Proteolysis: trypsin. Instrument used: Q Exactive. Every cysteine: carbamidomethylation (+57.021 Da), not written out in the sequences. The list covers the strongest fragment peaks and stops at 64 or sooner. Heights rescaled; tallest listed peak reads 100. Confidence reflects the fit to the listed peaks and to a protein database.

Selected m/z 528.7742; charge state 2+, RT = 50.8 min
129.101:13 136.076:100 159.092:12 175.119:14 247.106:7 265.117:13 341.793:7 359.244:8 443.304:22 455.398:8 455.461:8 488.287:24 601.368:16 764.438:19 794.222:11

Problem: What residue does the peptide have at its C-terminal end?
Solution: Arginine, written R.

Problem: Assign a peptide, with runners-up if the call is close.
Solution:
1) EYYLEALR (confidence 99%)

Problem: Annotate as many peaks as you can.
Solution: 175.12 y1, 359.24 y3, 488.29 y4, 601.37 y5, 764.44 y6, 265.12 a2, 136.08 Y immonium

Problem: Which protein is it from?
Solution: Molecular chaperone Hsp33 (HMPREF9195_00067, A0AA87NW94, Treponema medium), residues 277 to 284.

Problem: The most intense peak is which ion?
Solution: The ion at m/z 136.076 is Y immonium, corresponding to the immonium ion of tyrosine.

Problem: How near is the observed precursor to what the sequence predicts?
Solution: Theoretical m/z 528.7717; mass error +4.8 ppm.